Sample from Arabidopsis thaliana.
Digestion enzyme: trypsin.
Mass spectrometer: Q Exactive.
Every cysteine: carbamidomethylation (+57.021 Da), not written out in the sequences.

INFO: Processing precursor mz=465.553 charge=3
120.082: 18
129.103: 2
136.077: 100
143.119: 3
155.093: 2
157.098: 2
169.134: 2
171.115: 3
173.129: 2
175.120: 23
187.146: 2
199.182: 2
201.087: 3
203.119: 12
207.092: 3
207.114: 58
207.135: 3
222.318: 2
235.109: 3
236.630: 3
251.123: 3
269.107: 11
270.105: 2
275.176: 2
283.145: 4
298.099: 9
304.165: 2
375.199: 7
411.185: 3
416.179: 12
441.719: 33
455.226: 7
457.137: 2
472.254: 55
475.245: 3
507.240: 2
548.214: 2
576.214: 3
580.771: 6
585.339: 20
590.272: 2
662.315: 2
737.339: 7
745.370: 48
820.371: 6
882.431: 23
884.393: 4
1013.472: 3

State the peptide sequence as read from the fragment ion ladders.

Precursor (3+) at m/z 465.553: neutral mass 1393.637 Da.

The y series goes from the C-terminus, and its starting value is water plus a proton (19.018):
y1 175.120: +156.102 = R
y2 304.165: +129.045 = E
y3 375.199: +71.034 = A
y4 472.254: +97.055 = P
y5 585.339: +113.085 = L/I
y6 745.370: +160.031 = C(+57.02)
y7 882.431: +137.061 = H
y8 1013.472: +131.041 = M
Mass difference, last y ion to MH+: 381.17 = residues left unassigned

Together the steps give <gap 381.17>MHCLPAER, with each open stretch written as its mass. Read L as L or I.

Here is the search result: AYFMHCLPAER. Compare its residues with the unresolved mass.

AYF accounts for the 381.17 gap (calc. 381.169).
Calculated mass 1393.627 Da; observed 1393.637 Da.

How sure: 0.99
Labelled peaks:
175.120: y1
304.165: y2
375.199: y3
472.254: y4
236.630: y4++
585.339: y5
745.370: y6
882.431: y7
441.719: y7++
1013.472: y8
507.240: y8++
580.771: y9++
235.109: b2
455.226: y4-NH3
207.114: a2
201.087: int(AE)
269.107: int(MH)
270.105: int(HC-CO)
298.099: int(HC)
411.185: int(HCL)
416.179: int(FMH)
120.082: imm(F)
136.077: imm(Y)